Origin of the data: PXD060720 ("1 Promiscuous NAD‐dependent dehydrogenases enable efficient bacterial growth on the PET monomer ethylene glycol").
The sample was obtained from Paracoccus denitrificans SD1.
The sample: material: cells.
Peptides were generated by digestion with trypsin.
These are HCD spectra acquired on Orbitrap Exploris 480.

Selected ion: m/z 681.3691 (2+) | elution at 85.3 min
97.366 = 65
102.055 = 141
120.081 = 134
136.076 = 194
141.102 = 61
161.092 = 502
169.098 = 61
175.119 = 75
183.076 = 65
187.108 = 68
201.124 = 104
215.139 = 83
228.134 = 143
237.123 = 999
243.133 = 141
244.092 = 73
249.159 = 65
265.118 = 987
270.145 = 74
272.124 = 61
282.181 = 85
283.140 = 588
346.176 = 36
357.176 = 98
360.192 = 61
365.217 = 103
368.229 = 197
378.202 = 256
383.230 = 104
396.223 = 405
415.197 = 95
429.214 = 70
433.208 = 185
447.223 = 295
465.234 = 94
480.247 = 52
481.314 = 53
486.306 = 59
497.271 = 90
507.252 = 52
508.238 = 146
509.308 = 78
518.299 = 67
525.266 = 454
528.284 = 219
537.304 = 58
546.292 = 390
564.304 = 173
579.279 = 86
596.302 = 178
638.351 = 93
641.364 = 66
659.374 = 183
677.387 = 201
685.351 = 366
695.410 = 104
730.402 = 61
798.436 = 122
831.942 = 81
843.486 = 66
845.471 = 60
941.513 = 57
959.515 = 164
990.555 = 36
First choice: TYISVLPANLEAA (0.99)
Formula: C62H100N14O20 | Theoretical neutral mass: 1360.7238 Da | Precursor mass error: -0.1 ppm | Matched intensity: 73% | Cleavages seen: 8 of 12 | From protein: Large ribosomal subunit protein bL27 (rpmA, A1B9H4) | Residues: 77-89 | Taxon: Paracoccus denitrificans | Residues the ladder does not order: T1-Y2, P7-A8, L10-E11
Peak identities:
mz,ion
102.055,imm. E
136.076,imm. Y
141.102,internal PA-CO
161.092,y2
169.098,internal PA
187.108,internal SV
201.124,internal IS
215.139,internal LE-CO
228.134,internal NL
237.123,a2
243.133,internal LE
265.118,b2
272.124,y3-H2O
282.181,internal LPA
283.140,internal PAN
357.176,internal NLE
360.192,b3-H2O
378.202,b3
396.223,internal LPAN
447.223,b4-H2O
465.234,b4
525.266,internal PANLE
546.292,b5-H2O
564.304,b5
596.302,internal PANLEA
659.374,b6-H2O
677.387,b6
685.351,y7
798.436,y8
845.471,b8
941.513,b9-H2O
959.515,b9